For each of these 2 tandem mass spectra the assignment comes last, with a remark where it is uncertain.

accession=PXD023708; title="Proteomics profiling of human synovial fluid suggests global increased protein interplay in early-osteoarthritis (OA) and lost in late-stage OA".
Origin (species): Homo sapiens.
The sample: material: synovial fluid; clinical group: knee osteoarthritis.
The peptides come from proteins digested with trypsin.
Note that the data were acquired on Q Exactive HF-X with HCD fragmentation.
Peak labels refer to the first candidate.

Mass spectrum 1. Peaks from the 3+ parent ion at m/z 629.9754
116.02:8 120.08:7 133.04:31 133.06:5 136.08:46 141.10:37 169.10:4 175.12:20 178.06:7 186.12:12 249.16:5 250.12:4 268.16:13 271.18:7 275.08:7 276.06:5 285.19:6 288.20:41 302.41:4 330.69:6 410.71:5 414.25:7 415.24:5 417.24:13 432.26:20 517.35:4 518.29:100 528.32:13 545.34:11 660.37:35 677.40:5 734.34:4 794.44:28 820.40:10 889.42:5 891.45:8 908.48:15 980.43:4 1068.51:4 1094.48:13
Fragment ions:
ion	m/z
y1 +R	175.12
y2 +L	288.20
y3 +E	417.24
y4 +T	518.29
y6 +YI	794.44
y7 +N	908.48
y8 +C(+57.02)	1068.51
b1 +(+57.02)-K	186.12
b2 +V	285.19
b3 +F	432.26
b4 +L	545.34
b5 +D	660.37
b5^2	330.69
b6 +C(+57.02)	820.40
b6^2	410.71
b7 +C(+57.02)	980.43
b8 +N	1094.48
y2-17	271.18
b2-17	268.16
b3-18	414.25
b4-17	528.32
a4	517.35
int C(+57.02)N	275.08
int DC(+57.02)	276.06
immonium F	120.08
immonium C(cam)	133.04
immonium Y	136.08
Best hit: (+57.02)-KVFLDC(+57.02)C(+57.02)NYITELR
Confidence: tentative
Other candidates: K(+57.02)VFLDC(+57.02)C(+57.02)NYITELR [speculative]
These differ only in where the modification sits.

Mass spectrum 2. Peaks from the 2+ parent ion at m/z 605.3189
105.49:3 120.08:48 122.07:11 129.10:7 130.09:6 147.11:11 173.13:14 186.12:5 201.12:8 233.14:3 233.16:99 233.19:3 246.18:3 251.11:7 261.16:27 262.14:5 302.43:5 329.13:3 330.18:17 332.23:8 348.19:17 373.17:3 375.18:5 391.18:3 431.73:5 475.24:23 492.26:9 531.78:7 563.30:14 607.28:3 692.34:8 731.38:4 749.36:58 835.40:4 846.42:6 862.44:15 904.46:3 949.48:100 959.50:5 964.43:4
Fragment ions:
ion	m/z
y1 +K	147.11
y2 +K(+57.02)	332.23
y3 +C(+57.02)	492.26
y4 +A	563.30
y5 +E	692.34
y6 +G	749.36
y6^2	375.18
y7 +L	862.44
y7^2	431.73
y8 +S	949.48
y8^2	475.24
y9^2 +I	531.78
b2 +FI	261.16
b3 +S	348.19
y1-18	129.10
y1-17	130.09
b3-18	330.18
a2	233.16
int IS-28	173.13
int IS	201.12
immonium F	120.08
Best hit: FISLGEAC(+57.02)K(+57.02)K
Confidence: good
Other candidates: none found
Matched intensity: 85%
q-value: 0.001